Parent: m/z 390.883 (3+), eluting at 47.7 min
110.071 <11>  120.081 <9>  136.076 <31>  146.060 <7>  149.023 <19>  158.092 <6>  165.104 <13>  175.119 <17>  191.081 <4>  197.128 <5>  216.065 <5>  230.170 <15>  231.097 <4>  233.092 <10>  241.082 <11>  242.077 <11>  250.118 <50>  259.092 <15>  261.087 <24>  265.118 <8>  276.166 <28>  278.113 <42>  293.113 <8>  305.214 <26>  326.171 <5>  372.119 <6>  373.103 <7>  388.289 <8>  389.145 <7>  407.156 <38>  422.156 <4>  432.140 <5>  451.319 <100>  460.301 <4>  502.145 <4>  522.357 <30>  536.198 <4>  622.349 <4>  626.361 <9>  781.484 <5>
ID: NYEEIAK(tmtpro) (firm)
Elemental formula: C46[13C]7H84N10[15N]2O17 | Calculated mass: 1169.6253 Da | Share of listed intensity explained: 65% | From protein: Transmembrane emp24 domain-containing protein 10 (Tmed10, Q9D1D4) | Protein positions: 134-140 | Protein's organism: Mus musculus | Neutral mass: 1169.627 Da
Fragment ions:
110.071 <11> [?]  120.081 <9> [?]  136.076 <31> [imm. Y]  146.060 <7> [?]  149.023 <19> [?]  158.092 <6> [?]  165.104 <13> [?]  175.119 <17> [?]  191.081 <4> [?]  197.128 <5> [?]  216.065 <5> [?]  230.170 <15> [?]  231.097 <4> [internal EE-CO]  233.092 <10> [?]  241.082 <11> [internal EE-H2O]  242.077 <11> [?]  250.118 <50> [a2]  259.092 <15> [internal EE]  261.087 <24> [b2-NH3]  265.118 <8> [internal YE-CO]  276.166 <28> [?]  278.113 <42> [b2]  293.113 <8> [internal YE]  305.214 <26> [whole tag]  326.171 <5> [?]  372.119 <6> [?]  373.103 <7> [?]  388.289 <8> [?]  389.145 <7> [b3-H2O]  407.156 <38> [b3]  422.156 <4> [internal YEE]  432.140 <5> [?]  451.319 <100> [y1]  460.301 <4> [?]  502.145 <4> [?]  522.357 <30> [y2]  536.198 <4> [b4]  622.349 <4> [?]  626.361 <9> [?]  781.484 <5> [?]

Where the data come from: This one is from Mus musculus. Sample conditions: material: chondrocytes; extract: total protein (unenriched); fraction: 09. Peptides were produced with trypsin as the protease. Source instrument: Orbitrap Fusion Lumos.